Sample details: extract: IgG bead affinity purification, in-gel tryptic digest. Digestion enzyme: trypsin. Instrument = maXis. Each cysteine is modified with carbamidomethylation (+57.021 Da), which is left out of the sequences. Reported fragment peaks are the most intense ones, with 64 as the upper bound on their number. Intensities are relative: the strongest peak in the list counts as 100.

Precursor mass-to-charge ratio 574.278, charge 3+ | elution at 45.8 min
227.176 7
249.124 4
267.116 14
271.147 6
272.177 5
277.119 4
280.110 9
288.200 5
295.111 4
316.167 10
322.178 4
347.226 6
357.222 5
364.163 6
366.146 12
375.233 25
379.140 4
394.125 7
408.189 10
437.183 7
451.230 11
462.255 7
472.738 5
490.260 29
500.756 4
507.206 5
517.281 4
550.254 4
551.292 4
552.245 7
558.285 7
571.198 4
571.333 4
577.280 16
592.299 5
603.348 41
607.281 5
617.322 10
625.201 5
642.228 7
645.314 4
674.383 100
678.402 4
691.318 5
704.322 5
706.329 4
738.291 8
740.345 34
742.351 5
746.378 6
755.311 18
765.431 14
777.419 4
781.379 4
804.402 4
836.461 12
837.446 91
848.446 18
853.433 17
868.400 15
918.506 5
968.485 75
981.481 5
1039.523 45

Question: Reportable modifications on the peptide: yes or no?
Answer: Yes, it carries oxidation on M4.

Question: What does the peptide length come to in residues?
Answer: Length: 15 residues.

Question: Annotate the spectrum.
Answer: y3+ at 347.226, y4+ at 462.255, b5+ at 571.198, y5+ at 577.280, b6-NH3+ at 625.201, b6+ at 642.228, b7-CH4SO+ at 691.318, b7-NH3+ at 738.291, y6+ at 740.345, y13++ at 746.378, b7+ at 755.311, b8-CH4SO+ at 804.402, y7+ at 853.433, b8+ at 868.400, b9+ at 981.481

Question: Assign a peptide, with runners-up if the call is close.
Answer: DNGM(ox)HALIIYDDLSK
Certainty: firm

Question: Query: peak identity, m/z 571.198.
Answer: m/z 571.198 corresponds to b5+, i.e. the first 5 residues (DNGMH), charge 1+.